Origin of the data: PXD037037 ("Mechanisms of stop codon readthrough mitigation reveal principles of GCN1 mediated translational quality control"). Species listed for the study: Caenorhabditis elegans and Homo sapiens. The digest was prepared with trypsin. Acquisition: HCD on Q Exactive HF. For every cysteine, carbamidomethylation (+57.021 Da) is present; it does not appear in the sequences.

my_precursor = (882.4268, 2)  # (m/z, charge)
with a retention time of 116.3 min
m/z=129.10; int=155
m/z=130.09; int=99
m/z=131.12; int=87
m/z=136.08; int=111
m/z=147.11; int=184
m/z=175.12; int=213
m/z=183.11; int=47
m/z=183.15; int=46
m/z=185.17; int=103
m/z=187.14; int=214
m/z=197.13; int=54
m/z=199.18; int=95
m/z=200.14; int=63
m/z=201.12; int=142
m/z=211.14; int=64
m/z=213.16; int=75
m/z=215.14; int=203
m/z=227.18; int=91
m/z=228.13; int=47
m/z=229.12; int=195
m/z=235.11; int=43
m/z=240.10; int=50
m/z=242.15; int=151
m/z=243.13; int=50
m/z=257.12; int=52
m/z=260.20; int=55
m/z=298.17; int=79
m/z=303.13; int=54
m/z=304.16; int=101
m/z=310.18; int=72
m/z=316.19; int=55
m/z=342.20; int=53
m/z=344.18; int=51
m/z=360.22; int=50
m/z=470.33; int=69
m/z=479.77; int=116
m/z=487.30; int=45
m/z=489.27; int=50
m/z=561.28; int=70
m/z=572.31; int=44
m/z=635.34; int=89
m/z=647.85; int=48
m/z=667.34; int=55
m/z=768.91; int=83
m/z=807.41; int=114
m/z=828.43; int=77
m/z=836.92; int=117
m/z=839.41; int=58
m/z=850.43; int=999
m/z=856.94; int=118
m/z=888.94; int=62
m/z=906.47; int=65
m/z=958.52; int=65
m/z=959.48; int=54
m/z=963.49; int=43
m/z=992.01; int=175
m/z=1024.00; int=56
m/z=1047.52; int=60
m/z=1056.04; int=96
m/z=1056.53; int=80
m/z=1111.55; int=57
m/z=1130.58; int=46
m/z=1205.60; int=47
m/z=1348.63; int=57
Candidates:
  STNLNFQMQQYVYK [very likely]
Mods: none
Formula: C79H118N20O24S
Precursor error: +2.4 ppm
Intensity explained: 14%
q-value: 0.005
Species: Caenorhabditis elegans
Observed mass: 1762.839 Da
Peptide ends: one end was not made by the enzyme
Order taken from the database: S1-N3, N5-Q7, Y11-V12
What each peak is:
m/z=129.10; int=155; label=y1-H2O
m/z=130.09; int=99; label=y1-NH3
m/z=131.12; int=87; label=unknown
m/z=136.08; int=111; label=Imm-Y
m/z=147.11; int=184; label=y1
m/z=175.12; int=213; label=unknown
m/z=183.11; int=47; label=unknown
m/z=183.15; int=46; label=unknown
m/z=185.17; int=103; label=unknown
m/z=187.14; int=214; label=unknown
m/z=197.13; int=54; label=unknown
m/z=199.18; int=95; label=unknown
m/z=200.14; int=63; label=unknown
m/z=201.12; int=142; label=unknown
m/z=211.14; int=64; label=unknown
m/z=213.16; int=75; label=unknown
m/z=215.14; int=203; label=unknown
m/z=227.18; int=91; label=unknown
m/z=228.13; int=47; label=unknown
m/z=229.12; int=195; label=unknown
m/z=235.11; int=43; label=unknown
m/z=240.10; int=50; label=unknown
m/z=242.15; int=151; label=unknown
m/z=243.13; int=50; label=unknown
m/z=257.12; int=52; label=unknown
m/z=260.20; int=55; label=unknown
m/z=298.17; int=79; label=unknown
m/z=303.13; int=54; label=b3
m/z=304.16; int=101; label=unknown
m/z=310.18; int=72; label=y2
m/z=316.19; int=55; label=unknown
m/z=342.20; int=53; label=unknown
m/z=344.18; int=51; label=unknown
m/z=360.22; int=50; label=unknown
m/z=470.33; int=69; label=unknown
m/z=479.77; int=116; label=unknown
m/z=487.30; int=45; label=unknown
m/z=489.27; int=50; label=unknown
m/z=561.28; int=70; label=unknown
m/z=572.31; int=44; label=y4
m/z=635.34; int=89; label=unknown
m/z=647.85; int=48; label=unknown
m/z=667.34; int=55; label=unknown
m/z=768.91; int=83; label=unknown
m/z=807.41; int=114; label=unknown
m/z=828.43; int=77; label=y6
m/z=836.92; int=117; label=unknown
m/z=839.41; int=58; label=unknown
m/z=850.43; int=999; label=unknown
m/z=856.94; int=118; label=unknown
m/z=888.94; int=62; label=unknown
m/z=906.47; int=65; label=unknown
m/z=958.52; int=65; label=unknown
m/z=959.48; int=54; label=y7
m/z=963.49; int=43; label=unknown
m/z=992.01; int=175; label=unknown
m/z=1024.00; int=56; label=unknown
m/z=1047.52; int=60; label=unknown
m/z=1056.04; int=96; label=unknown
m/z=1056.53; int=80; label=unknown
m/z=1111.55; int=57; label=unknown
m/z=1130.58; int=46; label=unknown
m/z=1205.60; int=47; label=unknown
m/z=1348.63; int=57; label=y10